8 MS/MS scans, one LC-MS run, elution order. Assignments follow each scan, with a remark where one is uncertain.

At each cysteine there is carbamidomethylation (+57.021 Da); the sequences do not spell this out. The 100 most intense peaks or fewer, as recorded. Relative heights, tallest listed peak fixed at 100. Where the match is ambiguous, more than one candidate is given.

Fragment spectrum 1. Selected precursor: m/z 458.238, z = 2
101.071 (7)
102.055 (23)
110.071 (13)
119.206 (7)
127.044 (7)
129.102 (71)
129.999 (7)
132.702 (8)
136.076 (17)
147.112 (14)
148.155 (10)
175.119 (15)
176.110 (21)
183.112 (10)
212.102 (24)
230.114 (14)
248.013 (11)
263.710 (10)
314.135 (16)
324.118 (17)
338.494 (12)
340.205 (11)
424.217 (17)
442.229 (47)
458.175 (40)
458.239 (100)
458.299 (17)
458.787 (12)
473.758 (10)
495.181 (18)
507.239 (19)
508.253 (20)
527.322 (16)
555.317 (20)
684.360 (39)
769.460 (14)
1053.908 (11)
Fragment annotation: nothing assigned
Proposed sequence: no peptide assigned

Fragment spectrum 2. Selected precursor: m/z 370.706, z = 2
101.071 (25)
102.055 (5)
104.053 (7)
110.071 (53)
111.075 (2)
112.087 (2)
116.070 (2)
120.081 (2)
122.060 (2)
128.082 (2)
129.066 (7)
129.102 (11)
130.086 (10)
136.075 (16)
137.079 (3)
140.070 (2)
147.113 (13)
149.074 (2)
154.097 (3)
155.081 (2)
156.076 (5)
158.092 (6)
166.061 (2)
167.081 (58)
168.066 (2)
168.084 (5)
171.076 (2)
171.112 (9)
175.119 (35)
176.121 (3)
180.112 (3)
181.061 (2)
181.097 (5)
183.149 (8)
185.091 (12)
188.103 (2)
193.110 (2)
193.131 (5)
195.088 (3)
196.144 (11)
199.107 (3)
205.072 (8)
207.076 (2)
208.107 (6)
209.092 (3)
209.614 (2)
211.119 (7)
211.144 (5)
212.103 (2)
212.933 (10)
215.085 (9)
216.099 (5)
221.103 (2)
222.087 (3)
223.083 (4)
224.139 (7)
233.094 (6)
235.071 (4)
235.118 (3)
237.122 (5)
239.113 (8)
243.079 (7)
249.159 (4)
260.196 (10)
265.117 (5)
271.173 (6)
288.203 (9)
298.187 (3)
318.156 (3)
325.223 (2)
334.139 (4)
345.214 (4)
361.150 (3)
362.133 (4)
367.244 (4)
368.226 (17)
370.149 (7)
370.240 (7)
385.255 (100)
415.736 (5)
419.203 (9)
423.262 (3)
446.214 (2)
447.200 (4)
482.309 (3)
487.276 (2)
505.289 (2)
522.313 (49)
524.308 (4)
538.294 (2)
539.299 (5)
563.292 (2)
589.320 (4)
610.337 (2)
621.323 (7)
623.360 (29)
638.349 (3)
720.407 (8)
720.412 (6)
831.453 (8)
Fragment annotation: nothing assigned
Proposed sequence: no peptide assigned

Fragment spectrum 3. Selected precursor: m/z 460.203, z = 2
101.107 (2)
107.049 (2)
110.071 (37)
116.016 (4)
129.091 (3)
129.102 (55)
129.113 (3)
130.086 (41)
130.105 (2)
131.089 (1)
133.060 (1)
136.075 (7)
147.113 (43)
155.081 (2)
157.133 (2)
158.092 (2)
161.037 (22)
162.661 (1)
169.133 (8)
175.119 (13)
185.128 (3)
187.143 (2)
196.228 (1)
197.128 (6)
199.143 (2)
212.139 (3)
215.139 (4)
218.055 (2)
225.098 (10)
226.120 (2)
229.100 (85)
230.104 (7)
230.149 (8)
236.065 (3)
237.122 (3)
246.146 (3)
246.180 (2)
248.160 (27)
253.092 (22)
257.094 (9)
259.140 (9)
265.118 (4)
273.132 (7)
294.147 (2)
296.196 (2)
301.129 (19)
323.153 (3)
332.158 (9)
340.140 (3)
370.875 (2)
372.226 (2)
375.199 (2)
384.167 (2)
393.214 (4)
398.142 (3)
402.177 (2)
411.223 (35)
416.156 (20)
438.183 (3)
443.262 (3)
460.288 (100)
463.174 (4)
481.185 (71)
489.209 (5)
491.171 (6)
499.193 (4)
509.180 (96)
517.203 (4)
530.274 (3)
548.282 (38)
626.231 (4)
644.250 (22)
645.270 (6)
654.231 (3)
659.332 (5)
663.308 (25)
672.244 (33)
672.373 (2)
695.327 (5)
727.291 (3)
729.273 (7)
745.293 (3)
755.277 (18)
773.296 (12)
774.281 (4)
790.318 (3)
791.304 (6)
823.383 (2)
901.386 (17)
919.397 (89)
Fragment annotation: nothing assigned
Proposed sequence: not identified

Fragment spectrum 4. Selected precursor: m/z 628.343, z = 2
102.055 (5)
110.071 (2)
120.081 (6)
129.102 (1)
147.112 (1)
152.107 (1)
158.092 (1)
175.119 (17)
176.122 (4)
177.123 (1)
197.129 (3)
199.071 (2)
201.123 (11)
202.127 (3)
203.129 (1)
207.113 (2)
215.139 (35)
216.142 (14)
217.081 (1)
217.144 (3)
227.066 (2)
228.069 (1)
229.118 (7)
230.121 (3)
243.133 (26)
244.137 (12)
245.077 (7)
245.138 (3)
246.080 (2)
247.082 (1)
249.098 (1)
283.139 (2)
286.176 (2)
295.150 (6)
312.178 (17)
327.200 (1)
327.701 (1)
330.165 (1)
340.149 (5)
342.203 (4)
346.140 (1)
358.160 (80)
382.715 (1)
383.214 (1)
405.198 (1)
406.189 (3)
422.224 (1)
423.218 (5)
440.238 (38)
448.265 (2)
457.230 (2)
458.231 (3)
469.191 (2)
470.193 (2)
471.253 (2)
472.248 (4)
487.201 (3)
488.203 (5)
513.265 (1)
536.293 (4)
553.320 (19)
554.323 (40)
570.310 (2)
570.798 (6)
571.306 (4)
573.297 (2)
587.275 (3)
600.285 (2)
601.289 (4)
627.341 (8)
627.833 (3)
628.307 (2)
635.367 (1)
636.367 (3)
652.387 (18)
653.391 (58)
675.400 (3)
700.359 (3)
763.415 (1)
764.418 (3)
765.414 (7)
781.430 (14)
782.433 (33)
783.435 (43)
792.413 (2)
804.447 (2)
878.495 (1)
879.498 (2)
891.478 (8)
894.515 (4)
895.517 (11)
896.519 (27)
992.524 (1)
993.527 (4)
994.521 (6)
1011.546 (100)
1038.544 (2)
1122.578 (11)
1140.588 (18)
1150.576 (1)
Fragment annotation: nothing assigned
Proposed sequence: not identified

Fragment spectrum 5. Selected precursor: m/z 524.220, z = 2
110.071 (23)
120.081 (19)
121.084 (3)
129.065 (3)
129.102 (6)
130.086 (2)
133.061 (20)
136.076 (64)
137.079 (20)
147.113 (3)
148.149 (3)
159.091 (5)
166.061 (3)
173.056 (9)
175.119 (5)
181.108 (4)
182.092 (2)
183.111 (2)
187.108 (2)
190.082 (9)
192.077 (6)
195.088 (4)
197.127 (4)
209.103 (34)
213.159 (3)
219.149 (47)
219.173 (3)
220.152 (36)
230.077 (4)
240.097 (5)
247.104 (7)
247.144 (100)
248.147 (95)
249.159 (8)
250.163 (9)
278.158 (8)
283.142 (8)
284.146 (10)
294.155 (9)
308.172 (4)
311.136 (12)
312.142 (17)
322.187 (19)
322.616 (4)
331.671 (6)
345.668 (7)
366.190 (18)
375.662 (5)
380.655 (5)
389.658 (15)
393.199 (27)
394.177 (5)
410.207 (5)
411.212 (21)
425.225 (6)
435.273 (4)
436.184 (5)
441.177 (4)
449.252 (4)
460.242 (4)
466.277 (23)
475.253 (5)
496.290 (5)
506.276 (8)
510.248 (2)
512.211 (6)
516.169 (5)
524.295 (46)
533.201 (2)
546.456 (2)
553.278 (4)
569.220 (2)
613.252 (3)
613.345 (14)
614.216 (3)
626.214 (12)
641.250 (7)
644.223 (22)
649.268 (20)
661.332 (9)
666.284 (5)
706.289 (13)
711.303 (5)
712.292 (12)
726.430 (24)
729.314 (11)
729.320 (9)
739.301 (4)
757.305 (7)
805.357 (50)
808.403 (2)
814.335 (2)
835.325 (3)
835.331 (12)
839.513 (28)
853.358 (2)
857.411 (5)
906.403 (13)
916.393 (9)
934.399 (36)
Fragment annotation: nothing assigned
Proposed sequence: unassigned

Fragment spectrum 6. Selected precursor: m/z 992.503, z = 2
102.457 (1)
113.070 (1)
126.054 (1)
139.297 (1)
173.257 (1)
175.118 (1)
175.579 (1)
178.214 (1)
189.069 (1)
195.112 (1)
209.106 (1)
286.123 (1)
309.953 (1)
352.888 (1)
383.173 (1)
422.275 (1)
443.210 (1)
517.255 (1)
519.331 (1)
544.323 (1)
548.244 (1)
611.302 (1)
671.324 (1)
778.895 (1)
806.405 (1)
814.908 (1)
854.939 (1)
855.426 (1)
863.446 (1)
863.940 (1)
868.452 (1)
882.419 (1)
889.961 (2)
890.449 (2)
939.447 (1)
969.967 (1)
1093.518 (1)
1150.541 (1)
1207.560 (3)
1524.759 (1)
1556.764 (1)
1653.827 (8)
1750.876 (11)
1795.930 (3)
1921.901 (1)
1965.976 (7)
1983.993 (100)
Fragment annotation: nothing assigned
Proposed sequence: no peptide assigned

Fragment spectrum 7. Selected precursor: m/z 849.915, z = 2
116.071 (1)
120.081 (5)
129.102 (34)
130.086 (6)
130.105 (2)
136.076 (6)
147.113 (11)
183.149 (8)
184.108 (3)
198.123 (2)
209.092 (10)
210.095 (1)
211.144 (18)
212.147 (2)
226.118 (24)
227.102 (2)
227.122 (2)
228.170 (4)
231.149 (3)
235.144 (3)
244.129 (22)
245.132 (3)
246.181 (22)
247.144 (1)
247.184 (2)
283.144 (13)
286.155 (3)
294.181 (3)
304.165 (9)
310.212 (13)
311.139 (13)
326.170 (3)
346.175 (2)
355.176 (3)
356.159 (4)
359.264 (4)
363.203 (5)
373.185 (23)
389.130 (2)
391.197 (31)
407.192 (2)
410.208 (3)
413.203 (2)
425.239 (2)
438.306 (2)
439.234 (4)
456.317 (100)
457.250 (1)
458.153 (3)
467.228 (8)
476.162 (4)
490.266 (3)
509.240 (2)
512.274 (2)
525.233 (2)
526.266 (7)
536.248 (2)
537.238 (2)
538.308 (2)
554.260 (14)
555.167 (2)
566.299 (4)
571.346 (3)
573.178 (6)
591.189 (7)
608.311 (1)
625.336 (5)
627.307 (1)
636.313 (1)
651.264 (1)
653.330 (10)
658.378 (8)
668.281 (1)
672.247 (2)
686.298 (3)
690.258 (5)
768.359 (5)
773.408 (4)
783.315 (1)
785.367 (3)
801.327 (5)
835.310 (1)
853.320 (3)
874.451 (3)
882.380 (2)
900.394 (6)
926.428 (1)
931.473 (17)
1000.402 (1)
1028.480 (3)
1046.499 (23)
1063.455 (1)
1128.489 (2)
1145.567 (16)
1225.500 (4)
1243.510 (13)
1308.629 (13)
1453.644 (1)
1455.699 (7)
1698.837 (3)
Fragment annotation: nothing assigned
Proposed sequence: unassigned

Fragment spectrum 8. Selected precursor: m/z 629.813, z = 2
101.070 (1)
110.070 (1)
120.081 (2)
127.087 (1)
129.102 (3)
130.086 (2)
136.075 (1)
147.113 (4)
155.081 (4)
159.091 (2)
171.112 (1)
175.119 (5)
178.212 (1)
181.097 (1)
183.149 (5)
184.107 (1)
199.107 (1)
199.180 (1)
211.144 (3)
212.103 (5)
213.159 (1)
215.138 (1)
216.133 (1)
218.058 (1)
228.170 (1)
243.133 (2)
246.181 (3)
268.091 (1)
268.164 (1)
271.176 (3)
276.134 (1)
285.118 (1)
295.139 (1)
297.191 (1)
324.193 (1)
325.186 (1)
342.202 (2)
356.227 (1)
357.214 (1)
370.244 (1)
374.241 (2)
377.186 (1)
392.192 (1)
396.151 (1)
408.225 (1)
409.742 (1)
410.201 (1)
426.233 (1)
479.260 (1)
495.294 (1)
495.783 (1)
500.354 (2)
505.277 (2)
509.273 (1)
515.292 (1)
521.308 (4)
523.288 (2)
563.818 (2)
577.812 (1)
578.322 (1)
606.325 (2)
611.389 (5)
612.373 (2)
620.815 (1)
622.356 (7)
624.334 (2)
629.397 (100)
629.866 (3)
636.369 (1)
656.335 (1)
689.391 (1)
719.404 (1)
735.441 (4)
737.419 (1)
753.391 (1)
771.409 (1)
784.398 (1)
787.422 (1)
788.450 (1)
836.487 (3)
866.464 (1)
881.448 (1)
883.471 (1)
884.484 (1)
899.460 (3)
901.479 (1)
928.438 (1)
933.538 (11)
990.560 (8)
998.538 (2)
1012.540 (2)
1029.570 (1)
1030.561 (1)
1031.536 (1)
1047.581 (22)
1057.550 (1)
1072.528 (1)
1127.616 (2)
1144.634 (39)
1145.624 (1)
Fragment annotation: nothing assigned
Proposed sequence: no confident match

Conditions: Experimental condition: material: cells. The proteins were cleaved with trypsin. MS/MS acquired on Orbitrap Fusion Lumos.